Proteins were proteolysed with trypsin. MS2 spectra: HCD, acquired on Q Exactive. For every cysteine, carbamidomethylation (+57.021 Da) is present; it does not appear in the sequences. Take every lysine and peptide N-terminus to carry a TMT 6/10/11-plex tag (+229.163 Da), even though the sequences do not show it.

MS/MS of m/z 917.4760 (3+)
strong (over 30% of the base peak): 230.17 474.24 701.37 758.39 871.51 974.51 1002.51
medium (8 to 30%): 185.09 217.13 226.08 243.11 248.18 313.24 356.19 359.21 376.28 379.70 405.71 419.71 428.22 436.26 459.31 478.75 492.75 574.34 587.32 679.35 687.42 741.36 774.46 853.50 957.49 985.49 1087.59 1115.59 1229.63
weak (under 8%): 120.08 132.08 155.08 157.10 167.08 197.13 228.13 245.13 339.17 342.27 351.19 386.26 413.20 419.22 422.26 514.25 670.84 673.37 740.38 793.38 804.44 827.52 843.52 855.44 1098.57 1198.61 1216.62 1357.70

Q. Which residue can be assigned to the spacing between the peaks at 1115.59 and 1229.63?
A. The interval measures 114.04 and matches asparagine (N), residue mass 114.04.

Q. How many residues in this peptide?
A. 20 amino acid residues.

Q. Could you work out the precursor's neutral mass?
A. In daltons, 2749.406, from (m/z − 1.00728) × 3.

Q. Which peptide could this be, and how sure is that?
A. EDLNGPFLNQLETDPSLDM[Oxidation]K
Assignment confidence: probable
Could also be: none found

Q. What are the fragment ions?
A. {"y1": 376.28, "b1": 359.21, "b2": 474.24, "b3": 587.32, "b4": 701.37, "b5": 758.39, "b6": 855.44, "b7": 1002.51, "b8": 1115.59, "b9": 1229.63, "b10": 1357.70, "y2-CH4SO": 459.31, "y3-CH4SO": 574.34, "y4-CH4SO": 687.42, "y5-CH4SO": 774.46, "y6-CH4SO": 871.51, "y9-CH4SO": 1216.62, "b5-H2O": 740.38, "b5-NH3": 741.36, "b7-NH3": 985.49, "b8-NH3": 1098.57, "a4": 673.37, "a7": 974.51, "a8": 1087.59, "internal LNQ": 356.19, "internal DPSL": 413.20, "imm(F)": 120.08, "whole tag": 230.17}

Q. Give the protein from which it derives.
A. Serine/arginine repetitive matrix protein 2 (SRRM2, Q9UQ35), residues 1353 to 1372.

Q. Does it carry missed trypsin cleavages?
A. Zero.

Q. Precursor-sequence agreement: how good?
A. The m/z calculates to 917.4701, so the error is +6.4 ppm.